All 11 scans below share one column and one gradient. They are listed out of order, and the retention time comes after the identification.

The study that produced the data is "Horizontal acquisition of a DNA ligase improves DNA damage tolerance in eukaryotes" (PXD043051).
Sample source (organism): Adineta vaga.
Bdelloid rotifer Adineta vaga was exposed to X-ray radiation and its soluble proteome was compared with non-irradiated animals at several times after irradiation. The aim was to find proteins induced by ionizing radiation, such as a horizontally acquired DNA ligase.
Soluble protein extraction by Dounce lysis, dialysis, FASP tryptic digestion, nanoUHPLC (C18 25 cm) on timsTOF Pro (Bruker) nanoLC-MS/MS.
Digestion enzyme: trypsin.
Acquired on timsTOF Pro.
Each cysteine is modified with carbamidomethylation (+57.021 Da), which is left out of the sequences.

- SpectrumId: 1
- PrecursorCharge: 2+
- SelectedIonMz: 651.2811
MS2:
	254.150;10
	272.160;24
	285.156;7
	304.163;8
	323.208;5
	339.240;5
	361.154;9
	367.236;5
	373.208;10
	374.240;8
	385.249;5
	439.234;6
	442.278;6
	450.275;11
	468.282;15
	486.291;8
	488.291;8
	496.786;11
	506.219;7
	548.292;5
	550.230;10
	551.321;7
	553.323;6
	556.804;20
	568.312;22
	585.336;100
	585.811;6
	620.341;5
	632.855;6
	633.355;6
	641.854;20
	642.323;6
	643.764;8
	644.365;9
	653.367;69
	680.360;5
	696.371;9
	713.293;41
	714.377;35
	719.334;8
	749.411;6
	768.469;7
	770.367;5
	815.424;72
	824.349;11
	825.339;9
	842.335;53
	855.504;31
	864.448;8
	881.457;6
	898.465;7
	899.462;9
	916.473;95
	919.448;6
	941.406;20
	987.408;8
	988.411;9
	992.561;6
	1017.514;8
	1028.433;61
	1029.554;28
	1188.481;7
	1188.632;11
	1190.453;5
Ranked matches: {"LCSVEYMDER": "99%"}
Annotation: {"304.16": "y2", "361.15": "b3", "550.23": "y4", "713.29": "y5", "842.34": "y6", "941.41": "y7", "1028.43": "y8"}
Elution time: 34.0 minutes

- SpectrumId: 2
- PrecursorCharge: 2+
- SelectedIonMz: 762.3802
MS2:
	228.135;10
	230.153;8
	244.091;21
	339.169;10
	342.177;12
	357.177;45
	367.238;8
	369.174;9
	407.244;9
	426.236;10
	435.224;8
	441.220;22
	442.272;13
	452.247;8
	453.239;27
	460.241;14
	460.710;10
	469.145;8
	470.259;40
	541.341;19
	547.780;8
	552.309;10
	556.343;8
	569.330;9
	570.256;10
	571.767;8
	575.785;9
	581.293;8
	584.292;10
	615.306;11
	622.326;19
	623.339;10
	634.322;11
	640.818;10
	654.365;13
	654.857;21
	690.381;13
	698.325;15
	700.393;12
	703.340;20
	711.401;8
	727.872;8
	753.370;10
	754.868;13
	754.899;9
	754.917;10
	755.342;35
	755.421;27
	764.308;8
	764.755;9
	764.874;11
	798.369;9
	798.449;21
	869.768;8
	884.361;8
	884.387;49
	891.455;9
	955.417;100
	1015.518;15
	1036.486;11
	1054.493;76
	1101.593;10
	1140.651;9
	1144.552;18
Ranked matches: {"ENLLVAEGQEHER": "98%"}
Annotation: {"228.14": "internal NL", "244.09": "b2", "339.17": "b3-H2O", "357.18": "b3", "369.17": "y6-H2O 2+", "441.22": "y3", "452.25": "b4-H2O", "453.24": "b4-NH3", "470.26": "b4", "552.31": "b5-NH3", "569.33": "b5", "570.26": "y4", "575.79": "y10-NH3 2+", "584.29": "y10 2+", "623.34": "b6-NH3", "698.33": "y5", "753.37": "precursor-H2O 2+", "755.34": "y6", "884.39": "y7", "955.42": "y8", "1036.49": "y9-H2O", "1054.49": "y9"}
Elution time: 26.4 minutes

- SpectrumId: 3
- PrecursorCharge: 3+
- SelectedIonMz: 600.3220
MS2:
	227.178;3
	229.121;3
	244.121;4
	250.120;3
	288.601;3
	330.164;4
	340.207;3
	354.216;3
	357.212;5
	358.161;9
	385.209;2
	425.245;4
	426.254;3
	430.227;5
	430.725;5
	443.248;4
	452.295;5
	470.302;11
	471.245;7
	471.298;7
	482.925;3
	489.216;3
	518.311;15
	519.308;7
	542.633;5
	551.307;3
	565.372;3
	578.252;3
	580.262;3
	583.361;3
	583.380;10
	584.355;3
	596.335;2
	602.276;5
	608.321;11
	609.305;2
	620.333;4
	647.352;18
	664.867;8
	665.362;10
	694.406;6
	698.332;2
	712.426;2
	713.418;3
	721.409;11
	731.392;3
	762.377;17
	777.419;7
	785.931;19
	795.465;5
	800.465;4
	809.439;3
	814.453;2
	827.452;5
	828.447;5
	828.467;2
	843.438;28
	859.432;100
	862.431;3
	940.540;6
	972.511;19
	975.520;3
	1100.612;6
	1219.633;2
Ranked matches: {"LDEILDKLPDEFPVR": "99%"}
Annotation: {"227.18": "internal IL", "229.12": "b2", "330.16": "a3", "354.22": "y3-NH3", "357.21": "internal LDK", "358.16": "b3", "430.23": "y7 2+", "443.25": "a4", "471.25": "b4", "518.31": "y4", "608.32": "y10 2+", "647.35": "y5", "664.87": "y11 2+", "665.36": "y11 2+ 13C", "721.41": "y12 2+", "762.38": "y6", "777.42": "y13-NH3 2+", "785.93": "y13 2+", "809.44": "b7-H2O", "827.45": "b7", "843.44": "y14 2+", "859.43": "y7", "940.54": "b8", "972.51": "y8", "1100.61": "y9"}
Elution time: 77.3 minutes

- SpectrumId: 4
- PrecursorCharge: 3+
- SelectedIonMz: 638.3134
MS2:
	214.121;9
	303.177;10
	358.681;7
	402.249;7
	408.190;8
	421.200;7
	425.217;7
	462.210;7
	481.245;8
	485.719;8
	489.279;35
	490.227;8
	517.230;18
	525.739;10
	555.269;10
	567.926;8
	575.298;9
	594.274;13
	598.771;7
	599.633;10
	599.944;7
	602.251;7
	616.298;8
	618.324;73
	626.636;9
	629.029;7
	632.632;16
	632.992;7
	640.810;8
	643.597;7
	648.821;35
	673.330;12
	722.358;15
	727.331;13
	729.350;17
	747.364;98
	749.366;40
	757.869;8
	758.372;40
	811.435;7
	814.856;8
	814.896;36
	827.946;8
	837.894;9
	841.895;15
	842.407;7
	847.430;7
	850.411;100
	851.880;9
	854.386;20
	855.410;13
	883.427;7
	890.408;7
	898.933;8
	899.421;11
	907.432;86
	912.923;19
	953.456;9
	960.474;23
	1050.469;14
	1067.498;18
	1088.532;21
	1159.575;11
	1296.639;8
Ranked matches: {"VNANAFHAQNVEESVQR": "99%"}
Annotation: {"214.12": "b2", "303.18": "y2", "402.25": "y3", "489.28": "y4", "525.74": "b10-NH3 2+", "618.32": "y5", "632.63": "precursor-NH3 3+", "648.82": "y11 2+", "722.36": "y12 2+", "729.35": "y6-H2O", "747.36": "y6", "749.37": "y13-NH3 2+", "757.87": "y13 2+", "814.90": "y14 2+", "841.90": "y15-NH3 2+", "850.41": "y15 2+", "898.93": "y16-NH3 2+", "907.43": "y16 2+", "953.46": "b9", "960.47": "y8", "1050.47": "b10-NH3", "1067.50": "b10", "1088.53": "y9", "1159.58": "y10", "1296.64": "y11"}
Elution time: 32.0 minutes

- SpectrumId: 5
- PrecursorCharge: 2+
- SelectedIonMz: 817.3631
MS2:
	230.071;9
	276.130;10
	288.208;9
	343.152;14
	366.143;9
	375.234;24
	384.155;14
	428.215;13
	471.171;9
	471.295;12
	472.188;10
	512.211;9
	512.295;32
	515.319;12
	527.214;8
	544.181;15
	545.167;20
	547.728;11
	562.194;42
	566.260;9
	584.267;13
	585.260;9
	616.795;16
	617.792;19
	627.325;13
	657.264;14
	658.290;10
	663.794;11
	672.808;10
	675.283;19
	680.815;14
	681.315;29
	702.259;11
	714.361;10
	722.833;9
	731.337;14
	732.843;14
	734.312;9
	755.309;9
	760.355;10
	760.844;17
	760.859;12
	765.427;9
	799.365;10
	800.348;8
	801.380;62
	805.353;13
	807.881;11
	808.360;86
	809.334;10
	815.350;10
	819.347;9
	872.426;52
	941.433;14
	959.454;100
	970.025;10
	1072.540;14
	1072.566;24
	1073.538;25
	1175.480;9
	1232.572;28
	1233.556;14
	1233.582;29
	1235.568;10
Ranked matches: {"DGTQCISASSDHSIR": "99%"}
Annotation: {"288.21": "y2", "375.23": "y3", "384.16": "b4-H2O", "512.30": "y4", "544.18": "b5-H2O", "545.17": "b5-NH3", "562.19": "b5", "616.80": "y11 2+", "627.33": "y5", "657.26": "b6-H2O", "675.28": "b6", "680.82": "y12 2+", "714.36": "y6", "722.83": "y13-NH3 2+", "731.34": "y13 2+", "801.38": "y7", "808.36": "precursor-H2O 2+", "815.35": "b8-H2O", "872.43": "y8", "941.43": "y9-H2O", "959.45": "y9", "1072.54": "y10", "1232.57": "y11", "1233.58": "y11 13C"}
Elution time: 20.6 minutes

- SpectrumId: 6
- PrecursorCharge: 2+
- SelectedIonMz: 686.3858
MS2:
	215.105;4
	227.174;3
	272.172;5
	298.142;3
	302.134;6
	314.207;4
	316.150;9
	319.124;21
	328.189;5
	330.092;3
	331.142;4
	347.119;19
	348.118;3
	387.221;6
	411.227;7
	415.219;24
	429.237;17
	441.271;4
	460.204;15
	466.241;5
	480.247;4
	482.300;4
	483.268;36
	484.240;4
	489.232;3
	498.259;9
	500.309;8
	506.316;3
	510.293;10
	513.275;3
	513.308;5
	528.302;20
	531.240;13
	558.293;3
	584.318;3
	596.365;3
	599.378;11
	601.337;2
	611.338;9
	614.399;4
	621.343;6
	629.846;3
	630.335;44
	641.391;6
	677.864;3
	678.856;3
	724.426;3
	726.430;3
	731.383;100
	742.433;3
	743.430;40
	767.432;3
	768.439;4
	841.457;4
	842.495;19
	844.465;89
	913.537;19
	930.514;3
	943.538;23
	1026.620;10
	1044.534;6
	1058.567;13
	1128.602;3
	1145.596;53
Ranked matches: {"LLSDVLTFPNPR": "99%"}
Annotation: {"215.11": "internal DV", "227.17": "b2", "272.17": "y2", "298.14": "internal LSD-H2O", "302.13": "internal SDV", "314.21": "b3", "316.15": "internal LSD", "328.19": "internal DVL", "411.23": "b4-H2O", "415.22": "internal LSDV", "429.24": "b4", "466.24": "y4-NH3", "483.27": "y4", "500.31": "a5", "510.29": "b5-H2O", "528.30": "b5", "629.85": "y11 2+", "630.34": "y5", "641.39": "b6", "677.86": "precursor-NH3 2+", "724.43": "b7-H2O", "731.38": "y6", "742.43": "b7", "844.47": "y7", "943.54": "y8", "1058.57": "y9", "1145.60": "y10"}
Elution time: 72.6 minutes

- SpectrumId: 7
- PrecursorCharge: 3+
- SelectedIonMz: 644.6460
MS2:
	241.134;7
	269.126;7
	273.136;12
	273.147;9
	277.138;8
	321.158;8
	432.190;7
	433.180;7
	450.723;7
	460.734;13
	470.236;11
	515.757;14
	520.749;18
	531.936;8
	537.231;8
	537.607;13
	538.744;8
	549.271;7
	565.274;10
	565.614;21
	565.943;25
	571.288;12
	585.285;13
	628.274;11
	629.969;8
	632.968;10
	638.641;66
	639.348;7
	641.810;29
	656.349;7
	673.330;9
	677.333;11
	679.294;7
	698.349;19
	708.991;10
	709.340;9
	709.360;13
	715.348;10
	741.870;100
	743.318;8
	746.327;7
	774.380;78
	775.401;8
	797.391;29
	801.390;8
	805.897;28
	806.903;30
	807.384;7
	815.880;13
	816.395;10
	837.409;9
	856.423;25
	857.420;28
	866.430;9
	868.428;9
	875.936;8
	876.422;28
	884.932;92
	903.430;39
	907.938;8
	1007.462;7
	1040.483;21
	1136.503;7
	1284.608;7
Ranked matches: {"YGTQSIEIHEPQCLEK": "99%"}
Annotation: {"432.19": "b4-H2O", "520.75": "y8 2+", "537.23": "b5", "549.27": "y4", "571.29": "y14 3+", "628.27": "internal PQCLE", "638.64": "precursor-H2O 3+", "641.81": "y10 2+", "677.33": "y5", "698.35": "y11 2+", "741.87": "y12 2+", "774.38": "y6", "797.39": "y13-NH3 2+", "805.90": "y13 2+", "856.42": "y14 2+", "875.94": "y15-H2O 2+", "876.42": "y15-NH3 2+", "884.93": "y15 2+", "903.43": "y7", "1040.48": "y8"}
Elution time: 39.3 minutes

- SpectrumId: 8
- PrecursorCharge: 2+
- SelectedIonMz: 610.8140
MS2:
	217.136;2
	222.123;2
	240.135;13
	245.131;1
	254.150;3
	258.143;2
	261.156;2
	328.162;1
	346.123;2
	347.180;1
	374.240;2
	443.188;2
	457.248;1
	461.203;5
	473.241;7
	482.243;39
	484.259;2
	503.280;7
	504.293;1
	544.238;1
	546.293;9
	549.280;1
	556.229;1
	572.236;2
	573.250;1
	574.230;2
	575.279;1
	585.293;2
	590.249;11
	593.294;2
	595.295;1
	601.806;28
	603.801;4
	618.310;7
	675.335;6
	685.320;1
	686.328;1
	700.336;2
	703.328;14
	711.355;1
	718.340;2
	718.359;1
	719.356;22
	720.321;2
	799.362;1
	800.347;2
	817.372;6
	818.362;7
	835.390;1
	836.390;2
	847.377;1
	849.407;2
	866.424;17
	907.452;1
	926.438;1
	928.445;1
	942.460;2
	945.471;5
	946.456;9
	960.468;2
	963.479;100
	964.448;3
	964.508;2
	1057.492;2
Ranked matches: {"EKPFTDELNK": "99%"}
Annotation: {"240.14": "b2-H2O", "258.14": "b2", "261.16": "y2", "346.12": "internal TDE", "374.24": "y3", "461.20": "internal PFTD", "473.24": "y8-H2O 2+", "482.24": "y8 2+", "484.26": "b4-H2O", "503.28": "y4", "546.29": "y9 2+", "590.25": "internal PFTDE", "601.81": "precursor-H2O 2+", "618.31": "y5", "700.34": "b6-H2O", "703.33": "internal PFTDEL", "718.34": "b6", "719.36": "y6", "847.38": "b7", "849.41": "y7-NH3", "866.42": "y7", "942.46": "b8-H2O", "945.47": "y8-H2O", "946.46": "y8-NH3", "960.47": "b8", "963.48": "y8", "1057.49": "b9-NH3"}
Elution time: 23.0 minutes

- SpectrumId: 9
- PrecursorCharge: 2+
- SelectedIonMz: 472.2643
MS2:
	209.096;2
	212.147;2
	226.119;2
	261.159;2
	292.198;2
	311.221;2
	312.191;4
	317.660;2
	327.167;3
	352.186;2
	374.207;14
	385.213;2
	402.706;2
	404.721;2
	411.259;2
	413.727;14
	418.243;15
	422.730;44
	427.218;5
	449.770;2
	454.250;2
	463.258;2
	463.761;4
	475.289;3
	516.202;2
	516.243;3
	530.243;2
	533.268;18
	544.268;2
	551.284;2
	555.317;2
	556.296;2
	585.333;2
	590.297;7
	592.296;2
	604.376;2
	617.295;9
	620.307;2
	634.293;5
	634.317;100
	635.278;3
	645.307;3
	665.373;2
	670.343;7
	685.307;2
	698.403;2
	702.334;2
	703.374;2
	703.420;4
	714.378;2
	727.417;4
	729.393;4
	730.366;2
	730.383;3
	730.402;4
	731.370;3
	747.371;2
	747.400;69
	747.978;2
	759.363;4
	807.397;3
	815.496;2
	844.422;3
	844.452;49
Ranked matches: {"VPLTDKDR": "99%"}
Annotation: {"292.20": "b3-H2O", "312.19": "internal PLT", "317.66": "y5 2+", "374.21": "y6 2+", "385.21": "b7 2+", "411.26": "b4", "413.73": "y7-H2O 2+", "418.24": "y3", "422.73": "y7 2+", "427.22": "internal PLTD", "463.26": "precursor-H2O 2+", "516.24": "y4-NH3", "533.27": "y4", "555.32": "internal PLTDK", "617.30": "y5-NH3", "634.32": "y5", "670.34": "internal PLTDKD", "729.39": "y6-H2O", "730.37": "y6-NH3", "747.40": "y6", "844.45": "y7"}
Elution time: 5.3 minutes

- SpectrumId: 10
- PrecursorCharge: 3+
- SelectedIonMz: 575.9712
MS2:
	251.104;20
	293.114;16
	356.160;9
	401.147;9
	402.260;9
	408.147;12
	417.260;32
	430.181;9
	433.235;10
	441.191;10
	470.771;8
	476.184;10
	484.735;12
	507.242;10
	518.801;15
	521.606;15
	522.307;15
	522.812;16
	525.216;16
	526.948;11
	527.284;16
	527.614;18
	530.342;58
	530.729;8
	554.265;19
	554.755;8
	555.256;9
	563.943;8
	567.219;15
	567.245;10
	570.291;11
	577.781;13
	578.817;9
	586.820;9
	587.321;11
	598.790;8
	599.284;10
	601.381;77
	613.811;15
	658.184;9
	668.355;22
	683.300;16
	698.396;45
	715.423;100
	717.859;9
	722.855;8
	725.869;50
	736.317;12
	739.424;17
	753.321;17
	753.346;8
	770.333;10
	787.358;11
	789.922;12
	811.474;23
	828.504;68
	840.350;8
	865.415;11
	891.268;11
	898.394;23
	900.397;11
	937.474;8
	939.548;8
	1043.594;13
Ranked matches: {"FKDYESQLNALNKR": "99%"}
Annotation: {"293.11": "internal YE", "417.26": "y3", "441.19": "b7-NH3 2+", "522.31": "y9 2+", "522.81": "y9 2+ 13C", "526.95": "y13 3+", "527.28": "y13 3+ 13C", "527.61": "y13 3+ 13C2", "530.34": "y4", "554.27": "b4", "554.76": "b9-NH3 2+", "555.26": "b9-NH3 2+ 13C", "570.29": "precursor-NH3 3+", "586.82": "y10 2+", "587.32": "y10 2+ 13C", "598.79": "b10 2+", "601.38": "y5", "668.36": "y11 2+", "683.30": "b5", "698.40": "y6-NH3", "715.42": "y6", "725.87": "y12 2+", "753.32": "b6-NH3", "770.33": "b6", "789.92": "y13 2+", "811.47": "y7-NH3", "828.50": "y7", "898.39": "b7", "939.55": "y8-NH3", "1043.59": "y9"}
Elution time: 33.9 minutes

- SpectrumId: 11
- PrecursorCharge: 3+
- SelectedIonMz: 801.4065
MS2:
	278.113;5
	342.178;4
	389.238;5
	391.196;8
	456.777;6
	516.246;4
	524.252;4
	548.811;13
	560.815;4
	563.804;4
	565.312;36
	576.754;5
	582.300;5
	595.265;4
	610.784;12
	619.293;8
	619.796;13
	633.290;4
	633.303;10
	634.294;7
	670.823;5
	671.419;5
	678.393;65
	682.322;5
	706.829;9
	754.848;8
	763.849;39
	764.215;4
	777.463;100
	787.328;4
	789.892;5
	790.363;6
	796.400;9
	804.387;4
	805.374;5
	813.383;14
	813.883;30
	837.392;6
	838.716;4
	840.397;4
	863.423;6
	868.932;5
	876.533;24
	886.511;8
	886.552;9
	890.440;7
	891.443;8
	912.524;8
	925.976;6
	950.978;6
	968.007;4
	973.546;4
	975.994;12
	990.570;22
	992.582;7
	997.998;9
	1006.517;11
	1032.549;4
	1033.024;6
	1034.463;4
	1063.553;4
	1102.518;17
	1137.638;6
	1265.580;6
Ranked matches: {"GGYLIDRDPDYFNVVLNYLR": "99%"}
Annotation: {"278.11": "b3", "389.24": "y6 2+", "391.20": "b4", "524.25": "internal YFNV", "560.82": "y9-NH3 2+", "565.31": "y4", "633.29": "b11 2+", "678.39": "y5", "706.83": "b12 2+", "754.85": "b13-H2O 2+", "763.85": "b13 2+", "777.46": "y6", "804.39": "b14-H2O 2+", "813.38": "b14 2+", "876.53": "y7", "890.44": "b8", "891.44": "b8 13C", "973.55": "y8-NH3", "990.57": "y8", "998.00": "y16-NH3 2+", "1006.52": "y16 2+", "1102.52": "b10", "1137.64": "y9", "1265.58": "b11"}
Elution time: 93.8 minutes